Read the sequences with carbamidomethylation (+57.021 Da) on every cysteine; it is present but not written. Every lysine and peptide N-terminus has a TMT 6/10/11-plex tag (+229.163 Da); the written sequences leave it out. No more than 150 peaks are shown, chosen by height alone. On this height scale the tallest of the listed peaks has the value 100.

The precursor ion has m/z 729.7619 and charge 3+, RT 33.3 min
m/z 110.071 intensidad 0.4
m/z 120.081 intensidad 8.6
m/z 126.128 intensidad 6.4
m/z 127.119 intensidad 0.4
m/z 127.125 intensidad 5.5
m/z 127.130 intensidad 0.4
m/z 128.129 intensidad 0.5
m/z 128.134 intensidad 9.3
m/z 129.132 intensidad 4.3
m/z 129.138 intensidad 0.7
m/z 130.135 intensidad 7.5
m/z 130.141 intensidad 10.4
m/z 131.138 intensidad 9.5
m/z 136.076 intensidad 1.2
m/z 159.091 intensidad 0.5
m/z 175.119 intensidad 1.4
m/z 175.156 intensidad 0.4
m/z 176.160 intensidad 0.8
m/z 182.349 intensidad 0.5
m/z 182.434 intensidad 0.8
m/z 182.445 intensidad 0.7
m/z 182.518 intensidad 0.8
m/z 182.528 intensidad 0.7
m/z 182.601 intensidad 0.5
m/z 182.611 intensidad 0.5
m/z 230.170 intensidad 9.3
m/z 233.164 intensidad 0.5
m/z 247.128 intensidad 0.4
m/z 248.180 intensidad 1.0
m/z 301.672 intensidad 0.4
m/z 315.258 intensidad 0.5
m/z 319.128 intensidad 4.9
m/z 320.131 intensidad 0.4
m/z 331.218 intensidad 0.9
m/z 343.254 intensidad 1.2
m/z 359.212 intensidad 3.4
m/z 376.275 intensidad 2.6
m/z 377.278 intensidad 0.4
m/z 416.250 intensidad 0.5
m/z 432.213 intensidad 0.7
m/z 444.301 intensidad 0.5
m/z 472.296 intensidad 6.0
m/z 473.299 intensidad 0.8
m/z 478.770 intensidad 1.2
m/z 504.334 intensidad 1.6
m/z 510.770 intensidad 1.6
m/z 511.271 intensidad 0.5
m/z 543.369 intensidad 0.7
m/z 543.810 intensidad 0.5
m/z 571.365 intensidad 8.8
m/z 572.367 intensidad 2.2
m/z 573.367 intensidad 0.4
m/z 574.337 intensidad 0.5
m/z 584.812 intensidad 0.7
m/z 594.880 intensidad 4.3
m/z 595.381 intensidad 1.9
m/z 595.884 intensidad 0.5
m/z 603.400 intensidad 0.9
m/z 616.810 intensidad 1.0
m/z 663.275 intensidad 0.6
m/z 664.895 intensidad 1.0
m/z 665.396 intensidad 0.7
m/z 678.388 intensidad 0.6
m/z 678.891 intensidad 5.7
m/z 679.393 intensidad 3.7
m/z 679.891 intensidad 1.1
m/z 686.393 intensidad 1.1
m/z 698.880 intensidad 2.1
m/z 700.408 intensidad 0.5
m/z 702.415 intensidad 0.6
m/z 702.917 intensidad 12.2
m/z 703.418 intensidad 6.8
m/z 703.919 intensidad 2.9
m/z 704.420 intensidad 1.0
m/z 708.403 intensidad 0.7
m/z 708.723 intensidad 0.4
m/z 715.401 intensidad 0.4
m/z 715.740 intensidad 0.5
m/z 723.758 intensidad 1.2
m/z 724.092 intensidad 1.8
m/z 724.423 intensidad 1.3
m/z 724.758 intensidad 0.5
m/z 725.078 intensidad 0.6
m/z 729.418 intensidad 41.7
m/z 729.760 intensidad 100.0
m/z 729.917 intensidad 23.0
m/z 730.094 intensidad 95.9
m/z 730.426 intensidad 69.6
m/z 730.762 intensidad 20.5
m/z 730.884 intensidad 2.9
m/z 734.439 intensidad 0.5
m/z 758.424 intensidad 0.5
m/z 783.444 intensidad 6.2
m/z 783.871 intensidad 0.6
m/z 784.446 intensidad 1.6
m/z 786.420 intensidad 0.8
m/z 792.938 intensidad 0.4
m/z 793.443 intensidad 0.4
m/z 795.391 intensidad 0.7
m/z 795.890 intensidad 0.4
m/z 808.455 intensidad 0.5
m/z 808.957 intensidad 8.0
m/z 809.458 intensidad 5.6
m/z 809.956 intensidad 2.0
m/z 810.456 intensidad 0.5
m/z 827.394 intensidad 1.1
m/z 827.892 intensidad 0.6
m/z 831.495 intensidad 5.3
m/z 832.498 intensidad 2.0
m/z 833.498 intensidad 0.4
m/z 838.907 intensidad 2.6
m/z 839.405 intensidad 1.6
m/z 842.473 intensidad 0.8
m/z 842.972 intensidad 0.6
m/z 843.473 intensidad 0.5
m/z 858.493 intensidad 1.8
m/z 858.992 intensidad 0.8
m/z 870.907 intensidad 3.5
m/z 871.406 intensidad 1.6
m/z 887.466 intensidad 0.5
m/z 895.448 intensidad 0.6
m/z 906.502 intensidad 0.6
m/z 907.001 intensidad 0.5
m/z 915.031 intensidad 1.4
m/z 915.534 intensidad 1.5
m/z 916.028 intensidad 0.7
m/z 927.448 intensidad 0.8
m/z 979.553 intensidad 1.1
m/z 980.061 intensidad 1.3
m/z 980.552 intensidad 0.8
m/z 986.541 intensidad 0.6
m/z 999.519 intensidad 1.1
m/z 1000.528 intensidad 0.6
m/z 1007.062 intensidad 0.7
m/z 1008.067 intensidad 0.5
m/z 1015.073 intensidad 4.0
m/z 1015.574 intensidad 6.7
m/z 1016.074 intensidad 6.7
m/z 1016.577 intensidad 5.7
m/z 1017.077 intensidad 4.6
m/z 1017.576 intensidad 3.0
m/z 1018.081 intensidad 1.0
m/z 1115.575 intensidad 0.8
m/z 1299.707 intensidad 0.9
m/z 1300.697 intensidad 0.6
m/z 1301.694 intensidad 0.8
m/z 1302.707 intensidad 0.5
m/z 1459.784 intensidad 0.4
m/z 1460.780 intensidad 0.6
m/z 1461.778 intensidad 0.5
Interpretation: ELVPDSEKPMVQK - high, 99%
PTMs: only the fixed ones; Calculated monoisotopic mass: 2186.2589 Da; Mass error: +2.3 ppm; Share of listed intensity explained: 74%; Cleavages seen: 10 of 12; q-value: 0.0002; Measured neutral mass: 2186.264 Da; Residues whose order the peaks leave open: P4-D5, S6-E7
Explained peaks:
m/z 729.760: parent^3
m/z 730.094: parent^3 isotope
m/z 730.426: parent^3 2nd isotope
m/z 730.762: parent^3 3rd isotope
m/z 702.917: y8^2
m/z 130.141: tag reporter
m/z 131.138: tag reporter
m/z 230.170: cleaved tag
m/z 128.134: tag reporter
m/z 571.365: b3
m/z 808.957: y10^2
m/z 130.135: tag reporter
m/z 703.418: y8^2 isotope
m/z 126.128: tag reporter
m/z 783.444: b5
m/z 472.296: b2
m/z 678.891: b8^2
m/z 809.458: y10^2 isotope
m/z 127.125: tag reporter
m/z 831.495: y5
m/z 129.132: tag reporter
m/z 594.880: y6^2
m/z 679.393: b8^2 isotope
m/z 359.212: b1
m/z 703.919: y8^2 2nd isotope
m/z 376.275: y1
m/z 572.367: b3 isotope
m/z 809.956: y10^2 2nd isotope
m/z 832.498: y5 isotope
m/z 595.381: y6^2 isotope
m/z 724.092: parent-H2O^3 isotope
m/z 858.493: y11^2
m/z 784.446: b5 isotope
m/z 504.334: y2
m/z 915.534: y12^2 isotope
m/z 915.031: y12^2
m/z 724.423: parent-H2O^3 2nd isotope
m/z 723.758: parent-H2O^3
m/z 679.891: b8^2 2nd isotope
m/z 999.519: b7
m/z 704.420: y8^2 3rd isotope
m/z 603.400: y3
m/z 331.218: a1
m/z 858.992: y11^2 isotope
m/z 842.473: b11^2
m/z 786.420: int PDSEK
m/z 473.299: b2 isotope
m/z 916.028: y12^2 2nd isotope
m/z 543.369: a3
m/z 129.138: tag reporter
m/z 906.502: b12^2
m/z 1000.528: b7 isotope
m/z 842.972: b11^2 isotope
m/z 843.473: b11^2 2nd isotope
m/z 595.884: y6^2 2nd isotope
m/z 416.250: y5^2
m/z 907.001: b12^2 isotope
m/z 574.337: int SEK
m/z 128.129: tag reporter
m/z 444.301: a2
m/z 734.439: y4
m/z 724.758: parent-H2O^3 3rd isotope
m/z 810.456: y10^2 3rd isotope
m/z 377.278: y1 isotope
m/z 833.498: y5 2nd isotope
m/z 792.938: b10^2
m/z 127.130: tag reporter
m/z 715.401: int EKPM
m/z 573.367: b3 2nd isotope
m/z 127.119: tag reporter
m/z 793.443: b10^2 isotope

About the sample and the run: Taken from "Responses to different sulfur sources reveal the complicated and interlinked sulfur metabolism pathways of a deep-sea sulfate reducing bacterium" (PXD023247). Taxonomy: Oceanidesulfovibrio marinus. Sample conditions: run type: fraction series; strain: CS1; material: cells. The digesting enzyme was trypsin. Fragmentation: HCD; instrument: Q Exactive Plus.